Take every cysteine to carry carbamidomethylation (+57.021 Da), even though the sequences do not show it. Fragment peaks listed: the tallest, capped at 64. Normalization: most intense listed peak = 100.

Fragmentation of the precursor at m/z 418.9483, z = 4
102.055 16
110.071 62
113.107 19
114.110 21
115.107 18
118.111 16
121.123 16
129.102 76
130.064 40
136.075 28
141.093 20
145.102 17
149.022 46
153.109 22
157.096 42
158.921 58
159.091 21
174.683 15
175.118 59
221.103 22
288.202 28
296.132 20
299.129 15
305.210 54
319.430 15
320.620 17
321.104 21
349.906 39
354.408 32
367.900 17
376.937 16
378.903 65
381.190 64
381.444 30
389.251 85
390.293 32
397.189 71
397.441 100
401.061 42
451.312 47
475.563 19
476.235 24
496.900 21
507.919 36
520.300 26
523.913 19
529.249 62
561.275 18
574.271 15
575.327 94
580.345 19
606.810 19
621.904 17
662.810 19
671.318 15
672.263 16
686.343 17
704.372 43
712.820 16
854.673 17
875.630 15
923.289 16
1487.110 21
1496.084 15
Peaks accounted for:
175.118 → y1
288.202 → y2
389.251 → y3
575.327 → y4
704.372 → y5
606.810 → y9++
671.318 → y10++
496.900 → y11+++
529.249 → y12+++
397.189 → y12++++
662.810 → y10-NH3++
157.096 → a2
102.055 → immonium E
110.071 → immonium H
159.091 → immonium W
397.441 → y12++++ M+1
Possible peptides: {"SPM[+15.9949]EHENKEWTLR": "98%"}
Mass error: -2.0 ppm | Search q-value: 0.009 | Observed mass: 1671.764 Da

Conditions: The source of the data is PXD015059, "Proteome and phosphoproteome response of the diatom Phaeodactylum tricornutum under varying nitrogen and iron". Sample conditions: organism: Phaeodactylum tricornutum; material: cells. Digested with trypsin. Spectra were acquired on LTQ Orbitrap Velos.